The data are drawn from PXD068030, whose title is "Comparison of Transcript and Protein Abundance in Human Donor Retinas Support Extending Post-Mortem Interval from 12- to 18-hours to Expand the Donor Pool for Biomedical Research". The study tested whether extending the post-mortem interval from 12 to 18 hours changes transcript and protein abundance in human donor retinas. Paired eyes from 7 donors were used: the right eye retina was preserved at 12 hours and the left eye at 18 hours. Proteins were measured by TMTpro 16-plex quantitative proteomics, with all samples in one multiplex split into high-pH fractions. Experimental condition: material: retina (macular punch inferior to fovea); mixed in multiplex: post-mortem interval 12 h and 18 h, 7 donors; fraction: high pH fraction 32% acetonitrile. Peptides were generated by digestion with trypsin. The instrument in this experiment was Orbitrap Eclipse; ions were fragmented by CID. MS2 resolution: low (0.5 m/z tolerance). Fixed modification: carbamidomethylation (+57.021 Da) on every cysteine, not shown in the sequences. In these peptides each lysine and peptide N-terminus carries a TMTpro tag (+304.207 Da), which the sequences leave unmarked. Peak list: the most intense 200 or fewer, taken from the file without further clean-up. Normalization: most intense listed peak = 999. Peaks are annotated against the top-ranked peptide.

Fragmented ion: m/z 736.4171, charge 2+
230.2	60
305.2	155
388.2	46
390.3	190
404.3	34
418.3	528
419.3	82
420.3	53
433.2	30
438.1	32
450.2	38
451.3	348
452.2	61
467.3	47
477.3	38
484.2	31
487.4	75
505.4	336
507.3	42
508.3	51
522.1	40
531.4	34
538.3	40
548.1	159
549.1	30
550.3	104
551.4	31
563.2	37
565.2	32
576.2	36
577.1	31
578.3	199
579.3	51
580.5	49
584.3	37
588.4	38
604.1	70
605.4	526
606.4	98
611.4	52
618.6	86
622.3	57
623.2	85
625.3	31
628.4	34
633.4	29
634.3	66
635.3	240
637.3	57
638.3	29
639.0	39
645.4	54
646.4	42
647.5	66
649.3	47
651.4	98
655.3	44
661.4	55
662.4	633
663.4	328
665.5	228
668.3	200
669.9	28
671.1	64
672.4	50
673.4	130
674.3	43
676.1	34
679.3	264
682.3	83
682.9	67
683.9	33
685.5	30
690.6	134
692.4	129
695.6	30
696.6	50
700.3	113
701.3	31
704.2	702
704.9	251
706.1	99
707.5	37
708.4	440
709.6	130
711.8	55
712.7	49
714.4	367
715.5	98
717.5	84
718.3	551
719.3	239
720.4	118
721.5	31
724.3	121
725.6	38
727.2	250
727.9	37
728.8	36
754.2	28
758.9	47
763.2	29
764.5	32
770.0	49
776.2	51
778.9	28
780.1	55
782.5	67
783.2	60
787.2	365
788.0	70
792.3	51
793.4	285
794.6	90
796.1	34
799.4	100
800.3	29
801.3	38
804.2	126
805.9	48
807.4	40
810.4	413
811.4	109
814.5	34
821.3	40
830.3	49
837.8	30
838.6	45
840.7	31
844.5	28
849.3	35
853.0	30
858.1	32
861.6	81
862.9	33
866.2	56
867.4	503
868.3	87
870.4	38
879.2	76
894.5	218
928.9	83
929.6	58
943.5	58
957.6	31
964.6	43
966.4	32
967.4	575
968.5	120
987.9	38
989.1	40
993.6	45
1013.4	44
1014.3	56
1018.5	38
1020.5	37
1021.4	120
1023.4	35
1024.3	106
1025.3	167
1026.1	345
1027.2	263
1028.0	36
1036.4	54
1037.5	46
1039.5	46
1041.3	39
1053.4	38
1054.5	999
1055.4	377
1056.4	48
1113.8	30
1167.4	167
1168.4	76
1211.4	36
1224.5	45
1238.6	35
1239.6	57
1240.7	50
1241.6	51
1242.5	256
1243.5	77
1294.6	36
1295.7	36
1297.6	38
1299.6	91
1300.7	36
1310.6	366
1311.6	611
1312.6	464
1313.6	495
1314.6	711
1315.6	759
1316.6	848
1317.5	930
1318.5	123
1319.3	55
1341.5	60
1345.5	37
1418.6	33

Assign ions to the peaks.
451.3 y1 +K; 508.3 y2 +G; 605.4 y3 +P; 662.4 y4 +G; 793.4 y5 +M; 894.5 y6 +T; 1054.5 y7 +C; 418.3 b1 +L; 578.3 b2 +C; 679.3 b3 +T; 810.4 b4 +M; 867.4 b5 +G; 1021.4 b7 +PG; 433.2 y1-H2O; 661.4 b3-H2O; 792.3 b4-H2O; 390.3 a1; 550.3 a2; 651.4 a3; 419.3 b1 13C; 452.2 y1 13C; 579.3 b2 13C; 606.4 y3 13C; 663.4 y4 13C; 794.6 y5 13C; 811.4 b4 13C; 868.3 b5 13C; 1055.4 y7 13C

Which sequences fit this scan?
LCTMGPGK
Assignment confidence: 99%
Other contenders: nothing close

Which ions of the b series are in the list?
b1, b2, b3, b4, b5 and b7.

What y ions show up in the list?
y1, y2, y3, y4, y5, y6 and y7.

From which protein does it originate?
cGMP-dependent protein kinase 1 (PRKG1, Q13976), residues 157 to 164.